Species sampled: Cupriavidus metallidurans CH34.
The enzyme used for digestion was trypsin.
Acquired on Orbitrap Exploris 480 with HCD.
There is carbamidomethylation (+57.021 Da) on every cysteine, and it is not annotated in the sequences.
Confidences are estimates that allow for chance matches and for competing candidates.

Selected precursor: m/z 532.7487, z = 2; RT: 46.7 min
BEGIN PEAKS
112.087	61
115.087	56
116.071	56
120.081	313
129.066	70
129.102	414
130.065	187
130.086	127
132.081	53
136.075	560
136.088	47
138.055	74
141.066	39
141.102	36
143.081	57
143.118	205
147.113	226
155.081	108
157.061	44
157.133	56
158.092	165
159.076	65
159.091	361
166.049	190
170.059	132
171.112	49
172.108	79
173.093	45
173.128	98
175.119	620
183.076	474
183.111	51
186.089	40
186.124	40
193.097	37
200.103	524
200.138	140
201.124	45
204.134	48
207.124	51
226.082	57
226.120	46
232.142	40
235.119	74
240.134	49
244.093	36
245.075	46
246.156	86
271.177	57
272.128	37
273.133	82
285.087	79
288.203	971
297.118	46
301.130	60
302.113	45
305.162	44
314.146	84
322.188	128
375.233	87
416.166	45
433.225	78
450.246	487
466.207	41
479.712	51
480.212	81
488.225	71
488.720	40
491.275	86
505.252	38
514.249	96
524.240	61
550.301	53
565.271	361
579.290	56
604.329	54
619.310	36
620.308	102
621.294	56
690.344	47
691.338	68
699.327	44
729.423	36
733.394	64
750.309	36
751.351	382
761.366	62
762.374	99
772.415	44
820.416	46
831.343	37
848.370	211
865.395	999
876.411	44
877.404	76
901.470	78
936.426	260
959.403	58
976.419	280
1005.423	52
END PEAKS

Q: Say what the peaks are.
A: 175.119 is y1 +R; 322.188 is y2 +F; 450.246 is y3 +Q; 565.271 is y4 +D; 751.351 is y5 +W; 865.395 is y6 +N; 200.103 is b2 +AQ; 314.146 is b3 +N; 158.092 is y1-NH3; 305.162 is y2-NH3; 848.370 is y6-NH3; 976.419 is y7-NH3; 488.225 is y7-H2O^2+; 488.720 is y7-NH3^2+; 183.076 is b2-NH3; 297.118 is b3-NH3; 172.108 is a2; 524.240 is precursor-NH3^2+; 244.093 is internal DQ; 273.133 is internal NW-CO; 301.130 is internal NW; 302.113 is internal WD; 112.087 is R-NH3 immonium; 120.081 is F immonium; 159.091 is W immonium

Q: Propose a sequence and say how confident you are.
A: AQNWDQFR (confidence 99%)